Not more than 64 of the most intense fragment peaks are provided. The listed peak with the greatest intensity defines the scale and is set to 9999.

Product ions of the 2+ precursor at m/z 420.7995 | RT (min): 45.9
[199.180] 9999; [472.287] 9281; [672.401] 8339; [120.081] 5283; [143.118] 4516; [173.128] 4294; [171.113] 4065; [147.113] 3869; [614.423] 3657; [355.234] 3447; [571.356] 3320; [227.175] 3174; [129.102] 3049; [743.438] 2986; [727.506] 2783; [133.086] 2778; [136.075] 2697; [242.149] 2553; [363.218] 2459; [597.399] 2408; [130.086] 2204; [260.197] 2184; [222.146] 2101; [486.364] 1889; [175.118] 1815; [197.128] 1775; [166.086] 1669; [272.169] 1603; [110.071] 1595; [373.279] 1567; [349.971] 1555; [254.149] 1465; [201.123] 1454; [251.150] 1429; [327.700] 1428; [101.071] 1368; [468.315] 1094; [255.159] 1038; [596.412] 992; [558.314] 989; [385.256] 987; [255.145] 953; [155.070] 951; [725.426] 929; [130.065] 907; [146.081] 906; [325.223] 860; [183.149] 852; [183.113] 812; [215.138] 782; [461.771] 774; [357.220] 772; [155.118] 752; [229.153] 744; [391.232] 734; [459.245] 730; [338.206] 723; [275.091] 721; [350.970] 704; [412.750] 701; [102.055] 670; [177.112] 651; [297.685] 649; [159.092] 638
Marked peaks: 147.113 y1 | 260.197 y2 | 373.279 y3 | 486.364 y4 | 614.423 y5 | 727.506 y6 | 227.175 b2 | 355.234 b3 | 468.315 b4 | 129.102 y1-H2O | 130.086 y1-NH3 | 597.399 y5-NH3 | 338.206 b3-NH3 | 199.180 a2 | 101.071 imm(Q)
Proposed peptide: LLQLLLK
Estimated confidence: 50%
Not ruled out: LLQLLIK (confidence 50%)
Leucine and isoleucine cannot be told apart here.
Neutral mass: 839.584 Da
Likely co-fragmented peptide: VATVSLPR [z=2] - 171.113 b2 | 175.118 y1 | 272.169 y2 | 385.256 y3 | 472.287 y4 | 571.356 y5 | 672.401 y6 | 743.438 y7

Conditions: In terms of species, the sample is from Arabidopsis thaliana. Anthers at flower stages 12-15 were collected; proteins were immunoprecipitated via the FLAG or GFP tag and analysed by LC-MS/MS on an LTQ instrument. Sample conditions: material: anthers; time: flower stage 12-15; genotype: QQS overexpression (35S:QQS-GFP); extract: anti-GFP immunoprecipitation. Proteolysis was carried out with trypsin. Measured on LTQ (HCD).